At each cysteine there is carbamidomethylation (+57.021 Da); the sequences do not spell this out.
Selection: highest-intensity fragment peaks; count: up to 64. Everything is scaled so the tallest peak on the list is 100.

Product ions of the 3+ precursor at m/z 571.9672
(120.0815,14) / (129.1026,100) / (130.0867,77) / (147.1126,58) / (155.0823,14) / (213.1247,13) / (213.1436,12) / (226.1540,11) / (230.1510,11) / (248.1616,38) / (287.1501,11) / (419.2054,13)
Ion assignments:
mz,ion
147.11,y1
248.16,y2
419.21,b3
129.10,y1-H2O
130.09,y1-NH3
230.15,y2-H2O
287.15,b2-NH3
155.08,int. PG
120.08,F immonium
Candidate: FRDMAHRGELPGVTK, low, 60%
Measured neutral mass: 1712.880 Da

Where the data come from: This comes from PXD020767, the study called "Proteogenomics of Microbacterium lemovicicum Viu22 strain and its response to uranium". Source organism: Microbacterium sp. LEw-1055. Experimental condition: strain: Viu22. Cleaved with trypsin. MS used: Q Exactive HF.